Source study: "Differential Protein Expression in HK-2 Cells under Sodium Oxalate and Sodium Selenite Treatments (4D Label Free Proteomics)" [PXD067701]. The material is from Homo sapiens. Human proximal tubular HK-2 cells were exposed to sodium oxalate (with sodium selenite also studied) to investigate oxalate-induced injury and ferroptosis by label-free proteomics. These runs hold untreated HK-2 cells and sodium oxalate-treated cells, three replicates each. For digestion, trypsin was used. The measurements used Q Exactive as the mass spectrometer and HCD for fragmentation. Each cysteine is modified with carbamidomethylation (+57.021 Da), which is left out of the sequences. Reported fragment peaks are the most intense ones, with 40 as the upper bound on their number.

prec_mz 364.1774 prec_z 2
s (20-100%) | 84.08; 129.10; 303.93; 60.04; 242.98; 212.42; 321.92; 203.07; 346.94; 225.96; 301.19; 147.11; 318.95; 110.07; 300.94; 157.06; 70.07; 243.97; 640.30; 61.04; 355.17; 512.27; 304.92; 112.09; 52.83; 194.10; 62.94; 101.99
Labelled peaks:
mz,ion
84.08,imm K-NH3
129.10,y1-H2O
60.04,a1
203.07,b2
301.19,y3
147.11,y1
110.07,imm H
70.07,imm P
640.30,y6
355.17,p-H2O(2+)
Possible identities:
1. SDSHGPK (confidence 90%)
Modifications: none; Calculated mass: 726.3297 Da; From protein: Cytoskeleton-associated protein 4 (CKAP4, Q07065); Position in protein: 382-388; Taxon: Homo sapiens; Precursor neutral mass: 726.340 Da